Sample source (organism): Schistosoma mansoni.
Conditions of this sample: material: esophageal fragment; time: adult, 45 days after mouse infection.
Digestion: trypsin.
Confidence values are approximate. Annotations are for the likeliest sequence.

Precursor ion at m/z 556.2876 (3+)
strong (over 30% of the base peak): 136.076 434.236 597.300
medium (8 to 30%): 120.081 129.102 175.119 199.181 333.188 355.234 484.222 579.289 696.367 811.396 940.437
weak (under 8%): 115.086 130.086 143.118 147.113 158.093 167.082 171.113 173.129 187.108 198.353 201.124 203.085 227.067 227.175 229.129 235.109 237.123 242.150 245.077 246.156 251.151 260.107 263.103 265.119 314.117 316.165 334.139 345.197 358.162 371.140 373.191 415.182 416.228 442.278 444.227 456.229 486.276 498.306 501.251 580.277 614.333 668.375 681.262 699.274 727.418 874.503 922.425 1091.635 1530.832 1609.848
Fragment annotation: imm. Y at 136.08; int GI-CO at 143.12; y1-NH3 at 158.09; int GI at 171.11; y1 at 175.12; a2 at 199.18; int MA at 203.09; int ED-H2O at 227.07; b2 at 227.18; y2-NH3 at 229.13; int YT-CO at 237.12; int LQ at 242.15; int ED at 245.08; y2 at 246.16; int QM at 260.11; int YT at 265.12; y3-NH3 at 316.17; y3 at 333.19; b3 at 355.23; int IED at 358.16; int LQM at 373.19; int GIED at 415.18; y4-H2O at 416.23; y4 at 434.24; int LQMA at 444.23; b4 at 486.28; y5-H2O at 579.29; y5-NH3 at 580.28; y5 at 597.30; b6 at 614.33; y6 at 696.37; b7 at 727.42; y7 at 811.40; y8-H2O at 922.43; y8 at 940.44
Top candidate: LLQMAGIEDVYTSAR [0.99]
Modified residues: none | Calculated monoisotopic mass: 1665.8396 Da | Error: +0.8 ppm | Protein match: Small ribosomal subunit protein uS5 (G4VH46) | Species: Schistosoma mansoni | Residues the ladder does not order: A5-G6